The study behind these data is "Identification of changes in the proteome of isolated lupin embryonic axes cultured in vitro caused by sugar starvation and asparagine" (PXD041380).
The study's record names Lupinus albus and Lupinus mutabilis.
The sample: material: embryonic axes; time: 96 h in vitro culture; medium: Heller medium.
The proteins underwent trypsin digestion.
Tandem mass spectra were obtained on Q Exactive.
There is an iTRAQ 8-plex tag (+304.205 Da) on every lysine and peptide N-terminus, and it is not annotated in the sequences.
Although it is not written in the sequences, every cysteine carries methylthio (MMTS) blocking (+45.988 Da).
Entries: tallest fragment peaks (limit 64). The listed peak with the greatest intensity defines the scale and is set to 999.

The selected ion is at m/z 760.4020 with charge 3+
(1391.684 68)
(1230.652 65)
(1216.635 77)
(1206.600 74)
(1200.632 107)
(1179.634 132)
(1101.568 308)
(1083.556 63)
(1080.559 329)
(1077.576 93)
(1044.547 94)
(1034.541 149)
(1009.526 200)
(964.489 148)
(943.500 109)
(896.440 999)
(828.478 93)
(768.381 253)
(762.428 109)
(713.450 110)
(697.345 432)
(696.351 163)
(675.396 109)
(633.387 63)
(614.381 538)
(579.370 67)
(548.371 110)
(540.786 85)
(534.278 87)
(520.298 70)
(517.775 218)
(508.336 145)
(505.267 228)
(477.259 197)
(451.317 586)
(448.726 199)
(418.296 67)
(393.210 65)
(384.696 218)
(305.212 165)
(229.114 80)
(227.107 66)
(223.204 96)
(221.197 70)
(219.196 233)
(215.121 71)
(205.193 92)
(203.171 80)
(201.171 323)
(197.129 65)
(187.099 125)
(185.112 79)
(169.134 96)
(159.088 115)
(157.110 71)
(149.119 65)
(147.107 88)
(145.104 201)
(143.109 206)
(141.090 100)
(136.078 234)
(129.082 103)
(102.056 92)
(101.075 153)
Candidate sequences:
1) GNGYAQIAVGTDDVYK - 90%
PTMs: only the fixed ones
Precursor error: -9.3 ppm
Bonds covered: 9 of 15
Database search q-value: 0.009
Source protein: lactoylglutathione lyase (LLUT_LOCUS31768, A0AAV1YAA3)
Location: 211-226
Ion assignments:
ion	m/z
y1	451.317
y2	614.381
y3	713.450
y4	828.478
y5	943.500
y6	1044.547
y7	1101.568
y8	1200.632
b4	696.351
y7-H2O	1083.556
imm(Y)	136.078
cleaved tag	305.212